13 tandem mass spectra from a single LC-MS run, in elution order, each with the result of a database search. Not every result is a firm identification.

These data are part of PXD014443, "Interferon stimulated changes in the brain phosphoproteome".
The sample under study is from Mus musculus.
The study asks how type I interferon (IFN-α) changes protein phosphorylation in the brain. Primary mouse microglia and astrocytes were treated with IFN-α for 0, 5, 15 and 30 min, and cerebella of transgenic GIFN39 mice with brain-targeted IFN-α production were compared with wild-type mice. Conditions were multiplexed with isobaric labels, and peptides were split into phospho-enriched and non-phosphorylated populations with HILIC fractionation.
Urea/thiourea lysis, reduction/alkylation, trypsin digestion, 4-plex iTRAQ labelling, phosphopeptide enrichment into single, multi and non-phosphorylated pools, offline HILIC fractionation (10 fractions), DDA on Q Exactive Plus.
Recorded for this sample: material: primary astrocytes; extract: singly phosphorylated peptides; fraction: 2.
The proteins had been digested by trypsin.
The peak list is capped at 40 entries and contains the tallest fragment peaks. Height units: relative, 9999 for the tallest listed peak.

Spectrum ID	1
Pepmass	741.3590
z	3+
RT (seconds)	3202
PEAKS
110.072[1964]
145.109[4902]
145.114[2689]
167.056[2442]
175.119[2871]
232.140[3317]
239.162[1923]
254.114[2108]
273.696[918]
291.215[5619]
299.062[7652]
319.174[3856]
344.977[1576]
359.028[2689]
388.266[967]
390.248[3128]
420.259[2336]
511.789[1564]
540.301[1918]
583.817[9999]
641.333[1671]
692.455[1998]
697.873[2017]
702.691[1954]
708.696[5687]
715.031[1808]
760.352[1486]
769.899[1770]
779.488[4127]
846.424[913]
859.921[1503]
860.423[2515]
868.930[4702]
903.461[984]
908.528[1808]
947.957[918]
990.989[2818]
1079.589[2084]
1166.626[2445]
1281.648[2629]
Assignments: whole tag 145.109 | b1+ 232.140 | y1+ 291.215 | b2+ 319.174 | y4++ 390.248 | y2+ 420.259 | y6++ 511.789 | y7++ 540.301 | y8++ 583.817 | y9++ 641.333 | y3+ 692.455 | y10++ 697.873 | precursor-H3PO4+++ 708.696 | y12++ 769.899 | y4+ 779.488 | y15-H3PO4++ 903.461 | y5+ 908.528 | y7+ 1079.589 | y8+ 1166.626 | y9+ 1281.648
Proposed peptides:
1. (itraq4)-SSPS(ph)TGSLDSGNESK(itraq4)EK(itraq4), probability 55%
2. (itraq4)-SSPST(ph)GSLDSGNESK(itraq4)EK(itraq4), probability 40%
These differ only in where the modification sits.
Observed mass: 2221.055 Da

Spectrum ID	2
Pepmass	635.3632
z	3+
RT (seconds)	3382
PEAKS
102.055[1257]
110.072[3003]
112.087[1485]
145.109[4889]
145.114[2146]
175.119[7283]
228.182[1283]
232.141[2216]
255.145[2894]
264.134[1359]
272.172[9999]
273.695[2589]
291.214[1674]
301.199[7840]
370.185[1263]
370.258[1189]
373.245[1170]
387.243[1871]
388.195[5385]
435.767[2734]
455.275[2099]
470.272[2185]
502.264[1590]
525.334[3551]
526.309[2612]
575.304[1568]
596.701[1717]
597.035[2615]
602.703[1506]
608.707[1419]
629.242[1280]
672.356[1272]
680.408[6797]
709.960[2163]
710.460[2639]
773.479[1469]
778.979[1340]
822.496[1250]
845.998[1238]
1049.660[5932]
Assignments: Imm-R-NH3 112.087 | whole tag 145.109 | y1+ 175.119 | b1+ 232.141 | y2-NH3+ 255.145 | y2+ 272.172 | int. PK(itraq4) 370.258 | b3-H3PO4+ 388.195 | y4+ 470.272 | y8++ 525.334 | precursor-H3PO4+++ 602.703 | y6+ 680.408 | y10++ 709.960 | y10++ 13C 710.460 | y8+ 1049.660
Proposed peptides:
1. (itraq4)-SSS(ph)PK(itraq4)PK(itraq4)PLPTPR, probability 85%
2. (itraq4)-SS(ph)SPK(itraq4)PK(itraq4)PLPTPR, probability 10%
These differ only in where the modification sits.
Chemical formula: C74[13C]9H143N21[15N]3O24P | Matched intensity: 55% | Cleavages seen: 7 of 12 | Observed mass: 1903.068 Da

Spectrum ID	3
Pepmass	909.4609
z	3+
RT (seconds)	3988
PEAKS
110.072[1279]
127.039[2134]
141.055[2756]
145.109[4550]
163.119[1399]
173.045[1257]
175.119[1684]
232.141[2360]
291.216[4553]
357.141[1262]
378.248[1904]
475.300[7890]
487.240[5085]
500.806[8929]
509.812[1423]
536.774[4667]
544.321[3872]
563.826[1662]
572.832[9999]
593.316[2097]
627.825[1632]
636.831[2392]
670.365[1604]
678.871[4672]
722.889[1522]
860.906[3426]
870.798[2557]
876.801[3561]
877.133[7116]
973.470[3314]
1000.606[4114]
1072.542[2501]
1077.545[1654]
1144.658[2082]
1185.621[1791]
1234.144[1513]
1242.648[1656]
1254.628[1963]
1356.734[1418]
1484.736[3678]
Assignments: whole tag 145.109 | b1+ 232.141 | y1+ 291.216 | int. SPDG 357.141 | y2+ 378.248 | y3+ 475.300 | b7++ 487.240 | y7-H3PO4++ 500.806 | b8++ 536.774 | y4-H3PO4+ 544.321 | y9-H3PO4++ 572.832 | b9++ 593.316 | b10-H2O++ 627.825 | b10++ 636.831 | y11-H3PO4++ 678.871 | precursor-H3PO4+++ 876.801 | precursor-H3PO4+++ 13C 877.133 | b7+ 973.470 | y7-H3PO4+ 1000.606 | b8+ 1072.542 | b18-H3PO4++ 1077.545 | y9-H3PO4+ 1144.658 | b9+ 1185.621 | y11-H3PO4+ 1356.734 | b12+ 1484.736
Proposed peptides:
1. (itraq4)-SPERTEEVLSPDGSPSK(itraq4)S(ph)PSK(itraq4), probability 95%
Chemical formula: C104[13C]9H189N29[15N]3O43P | Matched intensity: 78% | Cleavages seen: 9 of 20 | Observed mass: 2725.361 Da

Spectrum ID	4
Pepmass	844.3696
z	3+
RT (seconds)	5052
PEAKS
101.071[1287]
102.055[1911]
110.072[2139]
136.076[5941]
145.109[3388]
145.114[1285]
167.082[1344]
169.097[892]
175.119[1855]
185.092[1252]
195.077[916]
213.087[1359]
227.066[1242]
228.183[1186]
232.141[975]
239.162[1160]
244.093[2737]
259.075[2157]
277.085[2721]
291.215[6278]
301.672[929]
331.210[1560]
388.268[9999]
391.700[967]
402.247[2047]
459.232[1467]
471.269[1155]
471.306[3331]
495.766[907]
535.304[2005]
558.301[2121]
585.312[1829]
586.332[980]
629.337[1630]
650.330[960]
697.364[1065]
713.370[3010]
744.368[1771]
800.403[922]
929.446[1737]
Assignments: Imm-Q 101.071 | Imm-E 102.055 | Imm-Y 136.076 | whole tag 145.109 | b1+ 232.141 | int. QD 244.093 | int. EM(ox)-H2O 259.075 | int. EM(ox) 277.085 | y1+ 291.215 | b2+ 331.210 | y2+ 388.268 | b3+ 402.247 | b4-H3PO4+ 471.269 | y3-CH4SO+ 471.306 | y3+ 535.304 | b5-H3PO4+ 585.312 | y4-CH4SO+ 586.332 | y4+ 650.330 | b6-H3PO4+ 713.370 | b7-H3PO4+ 800.403 | b8-H3PO4+ 929.446
Proposed peptides:
1. (itraq4)-SVAS(ph)NQSEM(ox)EYSSLQDM(ox)PK(itraq4), probability 90%
2. (itraq4)-SVASNQS(ph)EM(ox)EYSSLQDM(ox)PK(itraq4), probability 5%
These differ only in where the modification sits.
Chemical formula: C95[13C]6H164N25[15N]2O42PS2 | Matched intensity: 69% | Cleavages seen: 7 of 18 | Observed mass: 2530.087 Da

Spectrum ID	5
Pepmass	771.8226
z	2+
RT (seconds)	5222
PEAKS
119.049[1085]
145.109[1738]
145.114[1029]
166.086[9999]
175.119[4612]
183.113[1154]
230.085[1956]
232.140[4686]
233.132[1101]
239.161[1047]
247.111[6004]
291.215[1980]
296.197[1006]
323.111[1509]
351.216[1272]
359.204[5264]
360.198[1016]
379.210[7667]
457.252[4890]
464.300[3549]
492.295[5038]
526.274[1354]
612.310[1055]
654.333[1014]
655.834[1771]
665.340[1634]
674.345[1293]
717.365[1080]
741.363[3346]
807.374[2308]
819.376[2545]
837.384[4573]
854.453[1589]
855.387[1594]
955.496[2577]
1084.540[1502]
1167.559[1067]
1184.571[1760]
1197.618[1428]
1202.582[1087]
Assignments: whole tag 145.109 | y1+ 175.119 | b1+ 232.140 | a2+ 351.216 | y3+ 359.204 | b2+ 379.210 | a3+ 464.300 | b3+ 492.295 | y6-H3PO4+ 612.310
Proposed peptides:
1. (itraq4)-SFISSS(ph)PSS(ph)PSR, probability 45%
2. (itraq4)-SFISS(ph)SPSS(ph)PSR, probability 15%
3. (itraq4)-SFIS(ph)SSPSS(ph)PSR, probability 15%
4. (itraq4)-SFISS(ph)S(ph)PSSPSR, probability 5%
These differ only in where the modification sits.
Observed mass: 1541.631 Da

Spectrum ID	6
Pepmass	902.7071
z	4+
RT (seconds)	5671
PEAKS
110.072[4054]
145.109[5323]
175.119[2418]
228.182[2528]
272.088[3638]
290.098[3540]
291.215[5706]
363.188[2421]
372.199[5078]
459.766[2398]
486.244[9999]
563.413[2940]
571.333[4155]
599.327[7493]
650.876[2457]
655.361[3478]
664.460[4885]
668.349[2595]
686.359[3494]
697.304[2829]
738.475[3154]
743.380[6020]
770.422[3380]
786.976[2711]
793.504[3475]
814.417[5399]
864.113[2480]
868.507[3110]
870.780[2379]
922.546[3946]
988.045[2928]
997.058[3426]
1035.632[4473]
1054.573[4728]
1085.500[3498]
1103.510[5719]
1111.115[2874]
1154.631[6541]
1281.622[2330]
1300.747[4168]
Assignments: Imm-H 110.072 | whole tag 145.109 | int. SSD-H2O 272.088 | int. SSD 290.098 | y1+ 291.215 | b3-H3PO4+ 372.199 | b4-H3PO4+ 486.244 | y2+ 563.413 | b5-H3PO4+ 599.327 | y8++ 650.876 | y3+ 664.460 | b6-H3PO4+ 686.359 | b5+ 697.304 | b7-H3PO4+ 743.380 | y9++ 786.976 | y4+ 793.504 | b8-H3PO4+ 814.417 | y10++ 868.507 | y5+ 922.546 | y12-H2O++ 988.045 | y12++ 997.058 | y6+ 1035.632 | y13++ 1054.573 | b11-H3PO4+ 1103.510 | y14++ 1111.115 | y15++ 1154.631 | y8+ 1300.747
Proposed peptides:
1. (itraq4)-TGS(ph)NISGASSDVSLDEQYK(itraq4)HQLEETK(itraq4)K(itraq4), probability 50%
2. (itraq4)-T(ph)GSNISGASSDVSLDEQYK(itraq4)HQLEETK(itraq4)K(itraq4), probability 45%
These differ only in where the modification sits.
Observed mass: 3606.799 Da

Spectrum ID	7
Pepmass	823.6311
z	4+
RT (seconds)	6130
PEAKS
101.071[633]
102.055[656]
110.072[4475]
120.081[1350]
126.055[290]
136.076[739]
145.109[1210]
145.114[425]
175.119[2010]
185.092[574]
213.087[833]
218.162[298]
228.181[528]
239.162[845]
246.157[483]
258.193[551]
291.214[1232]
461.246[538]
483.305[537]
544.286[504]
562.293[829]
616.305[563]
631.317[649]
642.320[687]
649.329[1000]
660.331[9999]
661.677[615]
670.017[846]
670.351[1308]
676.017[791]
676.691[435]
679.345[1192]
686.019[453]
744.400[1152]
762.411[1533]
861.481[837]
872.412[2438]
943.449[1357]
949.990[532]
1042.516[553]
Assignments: Imm-E 102.055 | Imm-H 110.072 | Imm-F 120.081 | whole tag 145.109 | y1+ 175.119 | int. PD-CO 185.092 | int. PD 213.087 | a1+ 218.162 | b1+ 246.157 | b3+ 461.246 | b4-H2O+ 544.286 | b4+ 562.293 | b5-H2O+ 631.317 | y6-H2O+ 642.320 | b5+ 649.329 | y6+ 660.331 | b6-H2O+ 744.400 | b6+ 762.411 | b7+ 861.481 | y8+ 872.412 | y9+ 943.449 | y10+ 1042.516
Proposed peptides:
1. (itraq4)-TTNTSLVTS(ph)FHK(itraq4)S(ph)MEHVAPDPTGTER, probability 50%
2. (itraq4)-TTNTSLVT(ph)SFHK(itraq4)S(ph)MEHVAPDPTGTER, probability 20%
3. (itraq4)-TTNTSLVT(ph)S(ph)FHK(itraq4)SMEHVAPDPTGTER, probability 20%
These differ only in where the modification sits.
Observed mass: 3290.495 Da

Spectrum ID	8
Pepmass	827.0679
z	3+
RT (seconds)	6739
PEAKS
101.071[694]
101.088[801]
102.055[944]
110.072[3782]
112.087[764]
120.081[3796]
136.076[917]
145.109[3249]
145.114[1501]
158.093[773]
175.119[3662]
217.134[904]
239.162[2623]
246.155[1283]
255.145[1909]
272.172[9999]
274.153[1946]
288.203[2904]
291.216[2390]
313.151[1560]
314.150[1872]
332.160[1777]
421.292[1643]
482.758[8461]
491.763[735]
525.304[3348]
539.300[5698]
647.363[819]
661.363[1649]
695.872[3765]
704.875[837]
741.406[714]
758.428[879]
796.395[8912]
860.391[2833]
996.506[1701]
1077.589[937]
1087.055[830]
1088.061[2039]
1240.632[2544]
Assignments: Imm-Q 101.071 | Imm-E 102.055 | Imm-H 110.072 | Imm-R-NH3 112.087 | Imm-F 120.081 | whole tag 145.109 | y1-NH3+ 158.093 | y1+ 175.119 | a1+ 246.155 | y2-NH3+ 255.145 | y2+ 272.172 | b1+ 274.153 | int. PSQ 313.151 | int. PFS-H2O 314.150 | int. PFS 332.160 | b7-H3PO4++ 482.758 | b8-H3PO4++ 539.300 | b10-H3PO4++ 661.363 | b11-H3PO4++ 704.875 | b5-NH3+ 741.406 | b5+ 758.428 | y7-CH4SO+ 796.395 | y7+ 860.391 | y9-CH4SO+ 996.506 | b8-H3PO4+ 1077.589 | y11-CH4SO+ 1240.632
Proposed peptides:
1. (itraq4)-ELTNRHS(ph)LPFSLPSQM(ox)EPR, probability 98%
Chemical formula: C101[13C]3H168N30[15N]O35PS | Matched intensity: 74% | Cleavages seen: 5 of 18 | Observed mass: 2478.182 Da

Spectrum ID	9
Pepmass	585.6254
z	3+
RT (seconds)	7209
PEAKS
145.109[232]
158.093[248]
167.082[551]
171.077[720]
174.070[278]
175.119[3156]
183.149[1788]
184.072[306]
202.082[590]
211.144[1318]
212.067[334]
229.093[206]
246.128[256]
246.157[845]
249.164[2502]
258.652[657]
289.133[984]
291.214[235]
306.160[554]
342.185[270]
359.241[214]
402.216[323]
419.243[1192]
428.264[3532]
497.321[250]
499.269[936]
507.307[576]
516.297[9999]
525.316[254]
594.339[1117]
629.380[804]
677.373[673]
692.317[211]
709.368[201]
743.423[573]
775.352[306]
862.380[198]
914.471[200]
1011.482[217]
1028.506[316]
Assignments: whole tag 145.109 | y1-NH3+ 158.093 | y1+ 175.119 | int. IP-CO 183.149 | int. SN-H2O 184.072 | int. SN 202.082 | int. IP 211.144 | int. NN 229.093 | b1+ 246.157 | y4++ 258.652 | y2-NH3+ 289.133 | y2+ 306.160 | int. PLM 342.185 | b2+ 359.241 | y3-NH3+ 402.216 | y3+ 419.243 | b3-H3PO4+ 428.264 | y4-NH3+ 499.269 | y4+ 516.297 | b4-H3PO4+ 525.316 | y5+ 629.380 | b5-H2O+ 692.317 | y6+ 743.423 | b8-H3PO4+ 914.471 | b9-H3PO4+ 1028.506
Proposed peptides:
1. (itraq4)-TIS(ph)PSTSNNIPLMR, probability 98%
Chemical formula: C68[13C]3H124N20[15N]O26PS | Matched intensity: 78% | Cleavages seen: 8 of 13 | Observed mass: 1753.854 Da

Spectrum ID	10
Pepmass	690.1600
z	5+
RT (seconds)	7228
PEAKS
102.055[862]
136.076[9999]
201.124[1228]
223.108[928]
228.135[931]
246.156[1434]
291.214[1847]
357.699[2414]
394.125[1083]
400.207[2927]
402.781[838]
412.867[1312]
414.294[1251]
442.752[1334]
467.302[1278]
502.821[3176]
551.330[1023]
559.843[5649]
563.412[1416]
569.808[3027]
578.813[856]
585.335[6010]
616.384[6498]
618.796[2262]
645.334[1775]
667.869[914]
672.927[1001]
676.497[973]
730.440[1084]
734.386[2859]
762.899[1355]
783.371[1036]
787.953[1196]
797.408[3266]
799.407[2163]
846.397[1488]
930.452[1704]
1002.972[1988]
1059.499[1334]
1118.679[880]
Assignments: Imm-E 102.055 | Imm-Y 136.076 | int. LN 228.135 | y1+ 291.214 | int. YDD 394.125 | y4++ 402.781 | b9+++ 412.867 | b2+ 414.294 | y5++ 467.302 | y6++ 502.821 | y7-NH3++ 551.330 | y7++ 559.843 | y2+ 563.412 | b9-H3PO4++ 569.808 | y8++ 616.384 | b9++ 618.796 | y9++ 672.927 | y3+ 676.497 | y10++ 730.440 | b12-H3PO4++ 734.386 | b13-H3PO4++ 762.899 | b12++ 783.371 | y11++ 787.953 | b14-H2O++ 846.397 | b17-H3PO4++ 1002.972 | y7+ 1118.679
Proposed peptides:
1. (itraq4)-LRPSRS(ph)AEDLTDGSYDDILNAEQLK(itraq4)K(itraq4), probability 50%
2. (itraq4)-LRPS(ph)RSAEDLTDGSYDDILNAEQLK(itraq4)K(itraq4), probability 45%
These differ only in where the modification sits.
Observed mass: 3445.764 Da

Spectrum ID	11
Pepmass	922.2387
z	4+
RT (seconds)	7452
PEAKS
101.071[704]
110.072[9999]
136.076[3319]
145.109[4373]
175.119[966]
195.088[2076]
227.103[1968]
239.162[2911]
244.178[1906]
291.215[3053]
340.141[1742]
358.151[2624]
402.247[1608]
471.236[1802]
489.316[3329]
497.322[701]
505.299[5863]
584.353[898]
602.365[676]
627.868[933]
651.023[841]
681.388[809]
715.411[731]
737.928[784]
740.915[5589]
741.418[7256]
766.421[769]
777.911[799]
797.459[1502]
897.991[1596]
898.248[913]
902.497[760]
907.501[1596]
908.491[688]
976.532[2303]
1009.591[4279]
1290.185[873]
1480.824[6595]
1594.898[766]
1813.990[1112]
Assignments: Imm-H 110.072 | Imm-Y 136.076 | whole tag 145.109 | int. HG 195.088 | int. PE 227.103 | b1+ 244.178 | y1+ 291.215 | int. YHG 358.151 | b3+ 402.247 | int. LYHG 471.236 | y3+ 489.316 | b4-H2O+ 497.322 | b9-H3PO4++ 505.299 | b5-H2O+ 584.353 | b5+ 602.365 | y10++ 627.868 | y16+++ 651.023 | b13-H3PO4++ 681.388 | y5+ 715.411 | b14-H3PO4++ 737.928 | y12++ 740.915 | y12++ 13C 741.418 | b14-H2O++ 777.911 | y13++ 797.459 | y15++ 907.501 | b9-H3PO4+ 1009.591 | y22++ 1290.185 | y12+ 1480.824 | y15+ 1813.990
Proposed peptides:
1. (itraq4)-VASLSPART(ph)PPASLYHGYLPENGVLRPEPTK(itraq4), probability 85%
Chemical formula: C158[13C]6H262N43[15N]2O49P | Matched intensity: 85% | Cleavages seen: 12 of 30 | Observed mass: 3684.926 Da

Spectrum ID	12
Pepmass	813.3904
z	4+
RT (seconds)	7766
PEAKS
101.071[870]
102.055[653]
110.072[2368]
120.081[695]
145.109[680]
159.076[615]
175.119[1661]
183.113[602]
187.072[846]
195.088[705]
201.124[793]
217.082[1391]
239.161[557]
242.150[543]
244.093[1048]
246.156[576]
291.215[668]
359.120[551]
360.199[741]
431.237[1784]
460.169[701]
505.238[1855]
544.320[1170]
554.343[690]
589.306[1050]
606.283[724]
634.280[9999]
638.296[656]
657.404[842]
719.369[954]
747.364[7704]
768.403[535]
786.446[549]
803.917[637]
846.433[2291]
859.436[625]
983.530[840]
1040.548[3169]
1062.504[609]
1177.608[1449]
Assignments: Imm-Q 101.071 | Imm-E 102.055 | Imm-H 110.072 | whole tag 145.109 | int. GT 159.076 | y1+ 175.119 | int. VT-H2O 183.113 | int. DA 187.072 | int. HG 195.088 | int. VT 201.124 | int. SE 217.082 | int. LQ 242.150 | int. DAG 244.093 | y2+ 246.156 | int. DAGD 359.120 | y3+ 360.199 | y4+ 431.237 | b4+ 505.238 | y5+ 544.320 | y11-H3PO4++ 589.306 | a5+ 606.283 | b5+ 634.280 | y11++ 638.296 | y6+ 657.404 | a6+ 719.369 | b6+ 747.364 | y15-H3PO4++ 768.403 | y7+ 786.446 | y16-H3PO4++ 803.917 | b7+ 846.433 | y9-H3PO4+ 983.530 | y10-H3PO4+ 1040.548 | b9+ 1062.504 | y11-H3PO4+ 1177.608
Proposed peptides:
1. (itraq4)-SGSEEIVTDAGDLQAGTSLHGS(ph)QELLANAR, probability 99%
Chemical formula: C128[13C]3H217N39[15N]O54P | Matched intensity: 93% | Cleavages seen: 13 of 29 | Observed mass: 3249.532 Da

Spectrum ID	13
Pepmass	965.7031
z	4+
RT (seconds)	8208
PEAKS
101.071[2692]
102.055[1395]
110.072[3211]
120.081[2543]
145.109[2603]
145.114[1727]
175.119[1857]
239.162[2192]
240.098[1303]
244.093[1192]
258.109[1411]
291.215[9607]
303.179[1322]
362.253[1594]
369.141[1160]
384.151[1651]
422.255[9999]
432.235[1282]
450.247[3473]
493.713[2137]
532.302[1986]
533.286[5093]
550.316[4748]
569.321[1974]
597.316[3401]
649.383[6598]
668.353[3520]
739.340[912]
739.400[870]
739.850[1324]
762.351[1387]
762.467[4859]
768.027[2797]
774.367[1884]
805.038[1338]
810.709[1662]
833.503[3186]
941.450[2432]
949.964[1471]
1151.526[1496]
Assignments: Imm-Q 101.071 | Imm-E 102.055 | Imm-H 110.072 | Imm-F 120.081 | whole tag 145.109 | int. EQ-H2O 240.098 | int. EN 244.093 | int. EQ 258.109 | y1+ 291.215 | b2+ 303.179 | y2+ 422.255 | b3-H2O+ 432.235 | b3+ 450.247 | y3-H2O+ 532.302 | y3-NH3+ 533.286 | y3+ 550.316 | a4+ 569.321 | b4+ 597.316 | y4+ 649.383 | b5+ 668.353 | y5+ 762.467 | y6+ 833.503 | b8+ 941.450 | b17-H3PO4++ 949.964 | b21-H3PO4++ 1151.526
Proposed peptides:
1. (itraq4)-ASFFAASDENHRPLS(ph)AASNSDQLEEQALVQMK(itraq4), probability 60%
2. (itraq4)-ASFFAASDENHRPLSAAS(ph)NSDQLEEQALVQMK(itraq4), probability 15%
3. (itraq4)-ASFFAASDENHRPLSAASNS(ph)DQLEEQALVQMK(itraq4), probability 15%
These differ only in where the modification sits.
Observed mass: 3858.783 Da